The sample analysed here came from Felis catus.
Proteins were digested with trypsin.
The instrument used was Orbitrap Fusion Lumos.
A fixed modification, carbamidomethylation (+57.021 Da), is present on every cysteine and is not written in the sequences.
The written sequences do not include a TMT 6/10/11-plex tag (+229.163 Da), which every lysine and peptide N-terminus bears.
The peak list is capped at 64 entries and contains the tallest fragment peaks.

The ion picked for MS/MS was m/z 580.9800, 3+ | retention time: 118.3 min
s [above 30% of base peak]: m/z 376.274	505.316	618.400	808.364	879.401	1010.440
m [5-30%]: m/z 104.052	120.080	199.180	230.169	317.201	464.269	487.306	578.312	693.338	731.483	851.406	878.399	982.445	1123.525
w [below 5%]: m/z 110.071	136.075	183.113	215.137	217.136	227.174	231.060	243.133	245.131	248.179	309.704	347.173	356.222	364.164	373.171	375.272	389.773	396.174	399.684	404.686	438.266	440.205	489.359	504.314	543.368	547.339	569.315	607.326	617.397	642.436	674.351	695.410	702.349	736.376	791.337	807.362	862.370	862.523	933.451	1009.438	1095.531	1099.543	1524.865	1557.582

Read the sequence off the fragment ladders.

The precursor appears at m/z 580.9800 with charge 3+; its neutral mass is 1739.918 Da.

Start at 19.018 (water plus a proton) and follow the y series from the C-terminus:
y1 376.274: +357.256 = K(+229.16)
y2 505.316: +129.042 = E
y3 618.400: +113.084 = L/I
y4 731.483: +113.083 = L/I
y5 862.523: +131.040 = M
From: last y ion; to: whole peptide (MH+); difference: 878.40 = an unresolved gap

We read the b series from the N-terminus, starting from a proton (1.007):
b1 317.201: +316.194 = S with the terminal +229.16
b2 464.269: +147.068 = F
b3 578.312: +114.043 = N
b4 693.338: +115.026 = D
b5 808.364: +115.026 = D
b6 879.401: +71.037 = A
b7 1010.440: +131.039 = M
b8 1123.525: +113.085 = L/I
Spacing between the final b ion and MH+ minus water: 599.39 = an unresolved gap

Match: SFNDDAMLIEK, calculated mass 1739.917 Da. Note that the steps do not separate L from I.

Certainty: almost certain
Ion assignments: b6 879.401 | y2 505.316 | b5 808.364 | b7 1010.440 | y3 618.400 | y1 376.274 | y4 731.483 | Imm-M 104.052 | whole tag 230.169 | b4 693.338 | b8 1123.525 | a7 982.445 | b3 578.312 | y2-18 487.306 | a6 851.406 | b2 464.269 | internal LI-28 199.180 | Imm-F 120.080 | b1 317.201 | internal ML-28 217.136 | y5 862.523 | a8 1095.531 | y3^2 309.704 | b5-17 791.337 | internal IE-28 215.137 | internal LI 227.174 | b6-17 862.370 | internal DD 231.060 | internal IE 243.133 | internal ML 245.131